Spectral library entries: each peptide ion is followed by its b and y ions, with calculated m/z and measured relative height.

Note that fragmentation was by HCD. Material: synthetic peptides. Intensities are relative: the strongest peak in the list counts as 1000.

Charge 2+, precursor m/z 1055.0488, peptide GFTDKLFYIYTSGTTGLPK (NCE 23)
205.0972/40 (b2)
244.1656/770 (y2)
306.1448/40 (b3)
357.2496/80 (y3)
414.2711/110 (y4)
421.1718/140 (b4)
515.3188/70 (y5)
549.2667/220 (b5)
616.3665/40 (y6)
662.3508/800 (b6)
673.3879/220 (y7)
760.4199/280 (y8)
809.4192/690 (b7)
844.9666/220 (y15++)
861.4677/400 (y9)
876.9276/30 (b16++)
902.4800/70 (y16++)
933.4696/80 (b17++)
953.0038/100 (y17++)
972.4825/500 (b8)
1024.5310/1000 (y10)
1026.5381/150 (y18++)
1085.5667/620 (b9)
1137.6150/540 (y11)
1248.6299/220 (b10)
1300.6783/520 (y12)
1349.6776/80 (b11)
1436.7096/70 (b12)
1447.7467/480 (y13)
1560.8308/230 (y14)
1865.9320/90 (b17)

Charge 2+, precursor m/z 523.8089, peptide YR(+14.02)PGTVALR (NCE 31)
175.1190/460 (y1)
288.2030/20 (y2)
334.1874/150 (b2)
344.6925/20 (b6++)
357.2189/230 (y7++)
359.2401/20 (y3)
380.2110/70 (b7++)
436.7531/30 (b8++)
442.2773/40 (y8++)
458.3085/20 (y4)
559.3562/20 (y5)
589.3093/40 (b5)
616.3777/70 (y6)
688.3777/100 (b6)
713.4304/1000 (y7)
759.4148/250 (b7)
872.4988/250 (b8)

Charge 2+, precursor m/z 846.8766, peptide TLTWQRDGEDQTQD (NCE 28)
215.1390/940 (b2)
262.1034/1000 (y2)
316.1867/510 (b3)
363.1510/690 (y3)
491.2096/70 (y4)
606.2366/120 (y5)
630.3246/100 (b5)
665.8047/260 (b11++)
689.2869/180 (y11++)
716.3286/710 (b12++)
739.8107/270 (y12++)
780.3578/180 (b13++)
786.4257/370 (b6)
901.4526/270 (b7)
907.3276/110 (y8)
958.4741/200 (b8)
1063.4287/450 (y9)
1087.5167/510 (b9)
1191.4873/370 (y10)
1202.5437/560 (b10)
1330.6022/870 (b11)
1377.5665/350 (y11)
1431.6499/640 (b12)
1478.6143/360 (y12)

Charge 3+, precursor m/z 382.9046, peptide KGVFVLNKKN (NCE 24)
133.0608/225 (y1)
186.1237/85 (b2)
261.1557/282 (y2)
285.1921/127 (b3)
308.6925/268 (y5++)
358.2267/56 (y6++)
389.2507/183 (y3)
431.7609/352 (y7++)
432.2605/1000 (b4)
481.2951/113 (y8++)
503.2936/902 (y4)
507.8266/85 (b9++)
509.8058/930 (y9++)
531.3289/803 (b5)
616.3777/676 (y5)
644.4130/70 (b6)
715.4461/113 (y6)
862.5145/127 (y7)
886.5509/56 (b8)

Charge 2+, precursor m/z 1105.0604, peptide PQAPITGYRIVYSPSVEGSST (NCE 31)
120.0655/20 (y1)
207.0975/60 (y2)
226.1186/840 (b2)
297.1557/1000 (b3)
351.1510/20 (y4)
394.2085/30 (b4)
480.1936/110 (y5)
507.2926/70 (b5)
579.2620/50 (y6)
608.3402/40 (b6)
680.3746/20 (b12++)
723.8906/70 (b13++)
763.3469/340 (y8)
772.4170/20 (b14++)
815.9330/100 (b15++)
850.3788/130 (y9)
865.4672/60 (b16++)
929.9885/170 (b17++)
958.4993/80 (b18++)
984.5261/60 (b9)
1002.0153/50 (b19++)
1013.4422/30 (y10)
1045.5312/30 (b20++)
1097.6102/50 (b10)
1196.6786/190 (b11)
1359.7419/240 (b12)
1381.6958/30 (y13)
1446.7739/270 (b13)
1544.7592/30 (y14)
1601.7805/60 (y15)
1630.8588/30 (b15)
1729.9271/50 (b16)
1858.9697/30 (b17)
1912.9651/140 (y18)
1984.0022/50 (y19)

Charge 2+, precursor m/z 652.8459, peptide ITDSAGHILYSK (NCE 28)
147.1128/170 (y1)
215.1390/430 (b2)
234.1448/300 (y2)
330.1660/60 (b3)
397.2082/310 (y3)
488.2665/150 (y9++)
510.2922/180 (y4)
545.7800/370 (y10++)
596.3038/1000 (y11++)
623.3763/130 (y5)
682.3155/170 (b7)
760.4352/90 (y6)
795.3995/190 (b8)
817.4567/420 (y7)
888.4938/200 (y8)
908.4836/180 (b9)
975.5258/220 (y9)
1071.5470/160 (b10)
1090.5527/750 (y10)
1158.5790/50 (b11)
1191.6005/280 (y11)

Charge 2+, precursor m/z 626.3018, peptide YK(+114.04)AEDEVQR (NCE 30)
175.1190/40 (y1)
303.1775/40 (y2)
402.2459/30 (y3)
406.2085/150 (b2)
477.2456/60 (b3)
531.2885/70 (y4)
544.7702/210 (y8++)
606.2882/20 (b4)
646.3155/100 (y5)
721.3151/10 (b5)
775.3581/200 (y6)
846.3952/1000 (y7)
850.3577/10 (b6)
949.4261/10 (b7)
1077.4847/10 (b8)
1088.5331/30 (y8)

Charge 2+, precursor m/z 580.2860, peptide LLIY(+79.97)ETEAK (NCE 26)
147.1128/20 (y1)
218.1499/80 (y2)
227.1754/470 (b2)
340.2595/30 (b3)
347.1925/20 (y3)
448.2402/40 (y4)
467.2019/540 (y7++)
523.7439/300 (y8++)
577.2828/60 (y5)
583.2891/20 (b4)
820.3124/440 (y6)
933.3965/1000 (y7)
942.4220/10 (b7)
1046.4806/110 (y8)

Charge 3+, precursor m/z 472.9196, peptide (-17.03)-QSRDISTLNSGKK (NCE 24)
147.1128/70 (y1)
210.1343/10 (y4++)
235.6033/10 (b4++)
267.1557/120 (y5++)
275.2078/10 (y2)
292.1454/20 (b5++)
323.6978/200 (y6++)
332.2292/100 (y3)
335.6614/180 (b6++)
355.1725/20 (b3)
374.2216/190 (y7++)
386.1852/20 (b7++)
417.7376/120 (y8++)
419.2613/290 (y4)
442.7273/20 (b8++)
470.1994/160 (b4)
474.2797/70 (y9++)
499.7487/10 (b9++)
533.3042/1000 (y5)
543.2647/30 (b10++)
583.2834/370 (b5)
646.3882/300 (y6)
670.3155/190 (b6)
747.4359/160 (y7)
771.3632/480 (b7)
834.4680/40 (y8)
884.4472/90 (b8)
998.4902/10 (b9)
1142.5437/10 (b11)

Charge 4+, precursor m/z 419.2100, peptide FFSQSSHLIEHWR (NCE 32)
175.1190/360 (y1)
249.6322/160 (y3++)
295.1441/80 (b2)
314.1535/40 (y4++)
330.8471/30 (y7+++)
359.8578/20 (y8+++)
361.1983/470 (y2)
370.6956/80 (y5++)
388.8685/40 (y9+++)
411.1825/40 (b7++)
427.2376/110 (y6++)
460.5653/30 (y11+++)
495.7670/540 (y7++)
498.2572/600 (y3)
539.2831/250 (y8++)
582.7991/750 (y9++)
627.2997/830 (y4)
646.8284/120 (y10++)
690.3444/560 (y11++)
740.3839/1000 (y5)
750.3569/30 (b12++)
853.4679/730 (y6)
990.5268/120 (y7)
1077.5588/70 (y8)
1164.5908/70 (y9)

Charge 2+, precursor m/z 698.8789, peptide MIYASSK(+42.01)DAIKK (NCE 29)
147.1128/100 (y1)
245.1318/670 (b2)
275.2078/160 (y2)
388.2918/30 (y3)
408.1952/280 (b3)
459.3289/120 (y4)
459.7664/130 (y8++)
479.2323/80 (b4)
495.2849/110 (y9++)
566.2643/20 (b5)
574.3559/80 (y5)
576.8166/880 (y10++)
633.3586/140 (y11++)
744.4614/80 (y6)
831.4935/230 (y7)
918.5255/680 (y8)
938.4288/20 (b8)
989.5626/590 (y9)
1009.4659/30 (b9)
1122.5499/20 (b10)
1152.6259/1000 (y10)
1265.7100/50 (y11)